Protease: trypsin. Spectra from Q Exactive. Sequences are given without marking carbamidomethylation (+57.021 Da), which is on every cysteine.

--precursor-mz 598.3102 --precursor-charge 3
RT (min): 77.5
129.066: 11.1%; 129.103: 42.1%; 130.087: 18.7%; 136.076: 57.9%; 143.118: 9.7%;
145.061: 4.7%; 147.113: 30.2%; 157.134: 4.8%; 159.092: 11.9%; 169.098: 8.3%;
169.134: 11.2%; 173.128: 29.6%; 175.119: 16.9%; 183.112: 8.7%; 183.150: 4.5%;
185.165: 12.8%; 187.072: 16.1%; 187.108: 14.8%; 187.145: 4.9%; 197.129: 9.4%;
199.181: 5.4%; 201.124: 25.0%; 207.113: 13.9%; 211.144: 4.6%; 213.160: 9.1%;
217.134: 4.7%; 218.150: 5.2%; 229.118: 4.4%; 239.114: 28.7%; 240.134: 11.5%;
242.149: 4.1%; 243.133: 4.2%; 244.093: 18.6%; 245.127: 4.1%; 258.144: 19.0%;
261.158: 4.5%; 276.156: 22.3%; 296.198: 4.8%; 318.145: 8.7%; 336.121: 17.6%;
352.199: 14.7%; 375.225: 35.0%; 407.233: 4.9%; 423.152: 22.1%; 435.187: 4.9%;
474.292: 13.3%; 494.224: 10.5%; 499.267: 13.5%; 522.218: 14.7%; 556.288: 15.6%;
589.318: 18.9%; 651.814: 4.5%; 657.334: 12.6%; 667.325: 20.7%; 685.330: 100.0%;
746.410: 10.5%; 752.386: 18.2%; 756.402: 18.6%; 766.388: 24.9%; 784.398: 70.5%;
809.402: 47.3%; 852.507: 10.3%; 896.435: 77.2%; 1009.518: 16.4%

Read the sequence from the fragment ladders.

The neutral mass calculated from the precursor m/z 598.3102 and charge 3+ is 1791.909 Da.

The y series goes from the C-terminus, and its starting value is water plus a proton (19.018):
y1 147.113: +128.095 = K
y2 276.156: +129.043 = E
y3 375.225: +99.069 = V
y4 474.292: +99.067 = V
y5 589.318: +115.026 = D
y6 752.386: +163.068 = Y
y7 809.402: +57.016 = G
y8 896.435: +87.033 = S
y9 1009.518: +113.083 = L/I
Intact peptide (MH+) less the final y ion: 783.40 = a gap, not read here

From the N-terminus, the b series, with one proton (1.007) as its origin:
b2 239.114: +238.107 = a gap (could be H + T, in either order)
b3 352.199: +113.085 = L/I
b4 499.267: +147.068 = F
b5 556.288: +57.021 = G
b6 685.330: +129.042 = E
b7 784.398: +99.068 = V

Together the steps give <238.107>LFGEVLSGYDVVEK, with each open stretch written as its mass. Leu and Ile weigh the same, so both are written L.

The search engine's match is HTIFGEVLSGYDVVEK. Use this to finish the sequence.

- HT: calculated 238.107, observed 238.107
Calculated mass 1791.904 Da; observed 1791.909 Da.

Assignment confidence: confident
Annotated peaks: 147.113 (y1), 276.156 (y2), 375.225 (y3), 474.292 (y4), 589.318 (y5), 752.386 (y6), 809.402 (y7), 896.435 (y8), 1009.518 (y9), 239.114 (b2), 352.199 (b3), 499.267 (b4), 556.288 (b5), 685.330 (b6), 784.398 (b7), 129.103 (y1-H2O), 130.087 (y1-NH3), 258.144 (y2-H2O), 667.325 (b6-H2O), 766.388 (b7-H2O), 657.334 (a6), 756.402 (a7), 145.061 (internal SG), 173.128 (internal LS-CO), 183.112 (internal LS-H2O), 185.165 (internal VL-CO), 187.072 (internal GE), 201.124 (internal LS), 213.160 (internal VL), 229.118 (internal EV), 261.158 (internal IF), 336.121 (internal GYD), 423.152 (internal SGYD), 435.187 (internal GYDV), 136.076 (Y immonium)